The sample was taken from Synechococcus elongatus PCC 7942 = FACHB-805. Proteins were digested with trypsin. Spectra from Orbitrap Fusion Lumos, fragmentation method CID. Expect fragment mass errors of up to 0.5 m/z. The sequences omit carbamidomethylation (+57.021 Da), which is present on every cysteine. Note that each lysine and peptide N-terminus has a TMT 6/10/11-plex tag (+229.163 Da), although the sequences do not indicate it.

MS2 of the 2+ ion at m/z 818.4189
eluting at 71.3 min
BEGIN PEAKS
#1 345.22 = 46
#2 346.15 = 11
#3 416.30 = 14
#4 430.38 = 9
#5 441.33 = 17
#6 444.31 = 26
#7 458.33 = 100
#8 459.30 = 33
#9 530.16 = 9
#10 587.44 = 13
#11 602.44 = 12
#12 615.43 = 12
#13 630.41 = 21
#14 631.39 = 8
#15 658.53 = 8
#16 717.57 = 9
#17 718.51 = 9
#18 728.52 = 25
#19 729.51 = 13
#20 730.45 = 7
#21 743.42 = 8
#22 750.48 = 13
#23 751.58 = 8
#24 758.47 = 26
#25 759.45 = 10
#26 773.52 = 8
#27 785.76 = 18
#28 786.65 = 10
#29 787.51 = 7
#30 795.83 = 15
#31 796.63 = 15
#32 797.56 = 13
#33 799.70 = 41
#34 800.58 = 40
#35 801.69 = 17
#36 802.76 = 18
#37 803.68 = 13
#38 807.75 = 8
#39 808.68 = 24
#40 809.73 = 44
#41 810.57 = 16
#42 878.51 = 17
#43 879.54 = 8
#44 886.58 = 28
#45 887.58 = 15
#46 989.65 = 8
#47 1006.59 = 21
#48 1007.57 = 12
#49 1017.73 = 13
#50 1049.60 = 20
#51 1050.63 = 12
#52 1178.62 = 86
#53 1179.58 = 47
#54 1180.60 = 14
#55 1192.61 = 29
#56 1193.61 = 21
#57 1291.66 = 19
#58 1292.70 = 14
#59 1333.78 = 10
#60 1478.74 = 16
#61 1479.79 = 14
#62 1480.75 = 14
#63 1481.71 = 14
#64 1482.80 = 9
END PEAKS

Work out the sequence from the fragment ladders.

Since the precursor at m/z 818.4189 has charge 2+, its neutral mass is 1634.823 Da.

y series | from C-terminus | start H2O + H+ (19.018):
y(n) 458.33: +439.31 = residues not identified by this step
y(n) 587.44: +129.11 = E
y(n) 750.48: +163.04 = Y
y(n) 878.51: +128.03 = Q
y(n) 1006.59: +128.08 = Q
y(n) 1192.61: +186.02 = W
y(n) 1291.66: +99.05 = V
Gap between the last y ion and the whole peptide (MH+): 344.17 = D with the terminal +229.16

b series (read from the N-terminus; start 1.007, a proton):
b1 345.22: +344.21 = D with the terminal +229.16
b2 444.31: +99.09 = V
b3 630.41: +186.10 = W
b4 758.47: +128.06 = Q
b5 886.58: +128.11 = Q
b6 1049.60: +163.02 = Y
b7 1178.62: +129.02 = E
Subtracting water and the last b ion from MH+: 439.20 = residues not identified by this step

What the steps support is DVWQQYE(439.31 Da); they leave the rest open.

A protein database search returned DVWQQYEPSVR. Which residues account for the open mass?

439.31 Da is PSVR, whose residues add up to 439.254.
Peptide mass: 1634.826 Da (calculated).

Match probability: 99%
Labelled peaks: 458.33 (y4+), 587.44 (y5+), 750.48 (y6+), 878.51 (y7+), 1006.59 (y8+), 1192.61 (y9+), 1291.66 (y10+), 345.22 (b1+), 444.31 (b2+), 630.41 (b3+), 758.47 (b4+), 886.58 (b5+), 1049.60 (b6+), 1178.62 (b7+), 441.33 (y4-NH3+), 416.30 (a2+), 602.44 (a3+), 809.73 (precursor-H2O++), 459.30 (y4+ iso1), 631.39 (b3+ iso1), 759.45 (b4+ iso1), 879.54 (y7+ iso1), 887.58 (b5+ iso1), 1007.57 (y8+ iso1), 1050.63 (b6+ iso1), 1179.58 (b7+ iso1), 1193.61 (y9+ iso1), 1292.70 (y10+ iso1)